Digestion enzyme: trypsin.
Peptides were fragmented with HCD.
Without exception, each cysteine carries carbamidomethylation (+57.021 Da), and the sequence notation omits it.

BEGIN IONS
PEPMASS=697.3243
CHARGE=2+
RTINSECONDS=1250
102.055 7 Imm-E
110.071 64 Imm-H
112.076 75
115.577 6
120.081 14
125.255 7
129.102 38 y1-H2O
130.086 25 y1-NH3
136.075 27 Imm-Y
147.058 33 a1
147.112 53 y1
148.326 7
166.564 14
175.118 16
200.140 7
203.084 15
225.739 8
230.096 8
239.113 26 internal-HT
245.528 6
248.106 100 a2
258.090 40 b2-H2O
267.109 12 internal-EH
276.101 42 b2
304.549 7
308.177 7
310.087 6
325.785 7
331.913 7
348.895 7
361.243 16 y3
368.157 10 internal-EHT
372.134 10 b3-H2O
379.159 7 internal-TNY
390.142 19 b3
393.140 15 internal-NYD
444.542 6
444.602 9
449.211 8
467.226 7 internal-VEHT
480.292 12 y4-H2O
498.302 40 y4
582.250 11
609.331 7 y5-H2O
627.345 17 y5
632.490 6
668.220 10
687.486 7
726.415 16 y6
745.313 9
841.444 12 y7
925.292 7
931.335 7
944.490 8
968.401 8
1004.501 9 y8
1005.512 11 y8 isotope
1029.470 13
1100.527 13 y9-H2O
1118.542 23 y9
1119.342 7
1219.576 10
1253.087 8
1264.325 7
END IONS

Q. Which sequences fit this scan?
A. (carb)-MTNYDVEHTIK (99%)

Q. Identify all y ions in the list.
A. y1, y3, y4, y5, y6, y7, y8 and y9.

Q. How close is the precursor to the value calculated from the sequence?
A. Compared with the calculated m/z (697.3245), the error amounts to -0.2 ppm.